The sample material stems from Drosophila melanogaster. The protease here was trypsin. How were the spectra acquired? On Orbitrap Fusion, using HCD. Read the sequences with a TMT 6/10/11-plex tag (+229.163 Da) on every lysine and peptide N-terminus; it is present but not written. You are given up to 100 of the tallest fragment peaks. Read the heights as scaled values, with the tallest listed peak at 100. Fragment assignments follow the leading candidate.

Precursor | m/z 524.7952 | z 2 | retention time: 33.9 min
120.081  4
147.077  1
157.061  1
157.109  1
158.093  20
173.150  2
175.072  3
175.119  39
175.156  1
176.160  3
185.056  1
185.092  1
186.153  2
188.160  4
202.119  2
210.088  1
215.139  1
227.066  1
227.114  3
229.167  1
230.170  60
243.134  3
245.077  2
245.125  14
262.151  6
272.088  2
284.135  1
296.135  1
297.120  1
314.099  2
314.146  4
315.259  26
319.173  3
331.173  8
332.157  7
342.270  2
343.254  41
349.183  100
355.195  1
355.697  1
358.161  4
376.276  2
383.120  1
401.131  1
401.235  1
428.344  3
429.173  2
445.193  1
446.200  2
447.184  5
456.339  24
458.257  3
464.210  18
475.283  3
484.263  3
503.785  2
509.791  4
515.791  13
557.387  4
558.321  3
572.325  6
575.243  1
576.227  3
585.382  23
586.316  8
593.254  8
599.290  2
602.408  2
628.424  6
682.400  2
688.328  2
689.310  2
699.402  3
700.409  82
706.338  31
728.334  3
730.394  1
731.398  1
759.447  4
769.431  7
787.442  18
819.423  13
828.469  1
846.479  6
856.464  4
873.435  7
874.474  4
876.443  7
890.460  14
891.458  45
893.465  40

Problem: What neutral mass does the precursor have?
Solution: 1047.576 Da = 2 × (m/z − 1.00728).

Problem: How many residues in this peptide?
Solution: Number of residues: 7.

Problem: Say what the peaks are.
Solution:
y1	175.119
y2	262.151
y3	349.183
y4	464.210
y5	593.254
y6	706.338
b1	343.254
b2	456.339
b3	585.382
b4	700.409
b5	787.442
b6	874.474
y1-H2O	157.109
y1-NH3	158.093
y2-NH3	245.125
y3-H2O	331.173
y3-NH3	332.157
y4-H2O	446.200
y4-NH3	447.184
y5-H2O	575.243
y5-NH3	576.227
y6-H2O	688.328
y6-NH3	689.310
b4-H2O	682.400
b5-H2O	769.431
b6-H2O	856.464
a1	315.259
a2	428.344
a3	557.387
a5	759.447
a6	846.479
parent-H2O++	515.791
int. SS-CO	147.077
int. SS-H2O	157.061
int. SS	175.072
int. IE-CO	215.139
int. ED-H2O	227.066
int. IE	243.134
int. ED	245.077
int. IED	358.161
int. IEDS	445.193
intact tag	230.170

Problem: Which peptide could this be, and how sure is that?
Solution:
1) IIEDSSR: 99%
Apparently also in the isolation window: NGGQLFEDAHTR (3+), giving b2 401.235, b3 458.257, y4 484.263, b4 586.316, y5 599.290, b5 699.402, y6 728.334